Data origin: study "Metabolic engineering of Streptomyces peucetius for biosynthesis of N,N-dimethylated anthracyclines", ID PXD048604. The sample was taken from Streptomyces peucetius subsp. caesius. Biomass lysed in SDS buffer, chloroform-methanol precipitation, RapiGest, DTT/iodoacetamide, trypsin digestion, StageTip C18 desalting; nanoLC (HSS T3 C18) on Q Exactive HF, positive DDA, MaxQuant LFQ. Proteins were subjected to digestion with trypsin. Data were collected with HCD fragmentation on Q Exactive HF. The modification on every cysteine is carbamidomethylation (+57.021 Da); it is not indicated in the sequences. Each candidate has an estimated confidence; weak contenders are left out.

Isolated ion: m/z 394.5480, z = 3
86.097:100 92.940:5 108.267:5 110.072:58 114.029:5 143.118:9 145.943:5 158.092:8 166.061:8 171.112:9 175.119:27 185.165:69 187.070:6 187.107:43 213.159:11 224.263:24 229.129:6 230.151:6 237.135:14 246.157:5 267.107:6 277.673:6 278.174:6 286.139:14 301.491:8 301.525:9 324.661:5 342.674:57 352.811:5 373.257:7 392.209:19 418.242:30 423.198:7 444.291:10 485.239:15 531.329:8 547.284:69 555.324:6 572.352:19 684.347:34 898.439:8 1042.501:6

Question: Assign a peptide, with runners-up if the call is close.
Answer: LVADVHEATAR, 99%

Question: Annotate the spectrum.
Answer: 175.12 (y1), 246.16 (y2), 418.24 (y4), 547.28 (y5), 684.35 (y6), 342.67 (y6^2), 392.21 (y7^2), 898.44 (y8), 485.24 (y9^2), 213.16 (b2), 158.09 (y1-17), 229.13 (y2-17), 185.17 (a2), 143.12 (int VA-28), 171.11 (int VA), 187.07 (int AD), 237.14 (int VH), 267.11 (int HE), 286.14 (int VAD), 423.20 (int ADVH), 86.10 (imm(L/I)), 110.07 (imm(H))

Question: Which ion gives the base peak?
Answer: The identity of the m/z 86.097 peak is imm(L/I): the immonium ion of leucine or isoleucine.

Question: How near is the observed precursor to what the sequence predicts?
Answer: The m/z calculates to 394.5473, so the error is +1.8 ppm.

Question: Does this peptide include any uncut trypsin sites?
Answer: None.

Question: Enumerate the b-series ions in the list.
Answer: b2.